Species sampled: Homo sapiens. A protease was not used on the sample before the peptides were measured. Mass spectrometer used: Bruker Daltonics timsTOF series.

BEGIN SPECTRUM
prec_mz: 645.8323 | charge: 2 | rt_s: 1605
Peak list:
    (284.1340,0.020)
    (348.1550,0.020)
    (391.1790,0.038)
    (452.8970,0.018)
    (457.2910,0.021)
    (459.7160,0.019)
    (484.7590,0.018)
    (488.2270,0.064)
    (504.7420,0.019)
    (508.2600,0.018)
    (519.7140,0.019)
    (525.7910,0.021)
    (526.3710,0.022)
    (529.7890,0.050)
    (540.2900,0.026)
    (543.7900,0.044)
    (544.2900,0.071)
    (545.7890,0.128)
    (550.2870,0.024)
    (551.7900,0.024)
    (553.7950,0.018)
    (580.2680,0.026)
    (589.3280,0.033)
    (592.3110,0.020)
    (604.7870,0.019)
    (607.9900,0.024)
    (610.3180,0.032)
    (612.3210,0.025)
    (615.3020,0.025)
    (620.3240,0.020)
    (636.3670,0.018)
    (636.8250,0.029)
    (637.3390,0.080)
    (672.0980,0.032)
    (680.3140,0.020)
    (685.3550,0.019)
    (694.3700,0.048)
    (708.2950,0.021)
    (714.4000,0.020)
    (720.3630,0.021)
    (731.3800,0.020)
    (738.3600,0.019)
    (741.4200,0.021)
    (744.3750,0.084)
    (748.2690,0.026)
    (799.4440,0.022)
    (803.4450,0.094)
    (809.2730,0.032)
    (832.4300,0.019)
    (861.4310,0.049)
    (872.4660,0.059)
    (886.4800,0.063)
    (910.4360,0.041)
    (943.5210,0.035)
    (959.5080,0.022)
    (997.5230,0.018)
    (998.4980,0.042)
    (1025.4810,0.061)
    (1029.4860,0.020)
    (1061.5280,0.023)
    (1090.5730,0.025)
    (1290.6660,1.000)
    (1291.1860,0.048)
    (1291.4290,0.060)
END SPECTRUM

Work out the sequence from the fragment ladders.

Precursor: m/z 645.8323; charge: 2+; neutral mass: 1289.650 Da.

Starting from water plus a proton (19.018), the y series reads from the C-terminus:
y2 391.1790: +372.1612 = perhaps W + W
y3 488.2270: +97.0480 = P
y5 744.3750: +256.1480 = possibly K + Q (order not shown)
y6 872.4660: +128.0910 = K
y7 943.5210: +71.0550 = A
y8 1090.5730: +147.0520 = F
The gap from the last y ion to the whole peptide (MH+) is 200.08, which corresponds to possibly A + E (order not shown)

Start at 1.007 (a proton) and follow the b series from the N-terminus:
b? 348.1550: +347.1477 = unidentified residues
b? 803.4450: +455.2900 = unidentified residues
Difference between MH+ less water and the last b ion: 469.20 = unidentified residues

So far the sequence reads [200.08]FAK[256.1480]P[372.1612], with masses in place of the unread parts.

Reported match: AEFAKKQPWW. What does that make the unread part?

AE weighs 200.080, for the gap of 200.08.
KQ weighs 256.154, for the gap of 256.1480.
WW weighs 372.159, for the gap of 372.1612.
The peptide's calculated mass is 1289.656 Da.

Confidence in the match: 99%
Assignments: b3 at 348.16 | y2 at 391.18 | y3 at 488.23 | int. KQPW at 540.29 | b9^2 at 543.79 | y8^2 at 545.79 | y9^2 at 610.32 | prec-18^2 at 636.83 | prec-17^2 at 637.34 | y5 at 744.38 | b7 at 803.45 | y6 at 872.47 | y7 at 943.52 | y8 at 1090.57 | prec at 1290.67